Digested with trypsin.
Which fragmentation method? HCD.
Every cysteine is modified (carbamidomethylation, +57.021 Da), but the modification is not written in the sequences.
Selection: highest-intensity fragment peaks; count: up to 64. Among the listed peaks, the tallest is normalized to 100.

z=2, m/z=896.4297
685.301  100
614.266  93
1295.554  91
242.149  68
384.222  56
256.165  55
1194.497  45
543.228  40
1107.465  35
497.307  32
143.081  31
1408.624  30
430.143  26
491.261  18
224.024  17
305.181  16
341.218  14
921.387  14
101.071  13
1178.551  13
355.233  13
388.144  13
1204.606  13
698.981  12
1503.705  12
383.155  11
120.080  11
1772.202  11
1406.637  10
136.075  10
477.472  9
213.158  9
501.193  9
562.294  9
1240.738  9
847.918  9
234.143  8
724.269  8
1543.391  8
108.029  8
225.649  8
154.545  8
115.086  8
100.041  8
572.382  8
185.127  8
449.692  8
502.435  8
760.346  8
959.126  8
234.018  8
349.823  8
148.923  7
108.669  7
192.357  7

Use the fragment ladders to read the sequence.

The precursor at m/z 896.4297, charge 2+, has a neutral mass of 1790.845 Da.

y series, read from the C-terminus, beginning at water plus a proton (19.018):
y2 234.143: +215.125 = a gap that fits K + S (order open)
y3 305.181: +71.038 = A
y4 491.261: +186.080 = W
y5 562.294: +71.033 = A
y ion 921.387: +359.093 = unidentified residues
y ion 1107.465: +186.078 = W
y ion 1194.497: +87.032 = S
y ion 1295.554: +101.057 = T
y ion 1408.624: +113.070 = L/I
What remains between the final y ion and the whole peptide (MH+)? 383.23 = unidentified residues

b ladder as read from the N-terminus, with a proton (1.007) as the base:
b ion 143.081: +142.074 = a mass that would fit A + A
b ion 256.165: +113.084 = L/I
b ion 384.222: +128.057 = Q
b ion 497.307: +113.085 = L/I

Sequence with mass gaps: [142.074]LQLTSW[359.093]AWA[215.125]. Each L may be isoleucine.

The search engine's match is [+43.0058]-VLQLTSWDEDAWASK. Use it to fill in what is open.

142.074 = [+43.0058]-V (calculated 142.074)
359.093 = DED (calculated 359.096)
215.125 = SK (calculated 215.127)
Its calculated mass is 1790.848 Da, and the precursor gives 1790.845.

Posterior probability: 0.99
Peak assignments:
- y2, 234.143
- y3, 305.181
- y4, 491.261
- y5, 562.294
- y8, 921.387
- y9, 1107.465
- y10, 1194.497
- y11, 1295.554
- y12, 1408.624
- b1, 143.081
- b2, 256.165
- b3, 384.222
- b4, 497.307
- y13-NH3++, 760.346
- a1, 115.086
- int(LQ), 242.149
- int(LQL), 355.233
- immonium Q, 101.071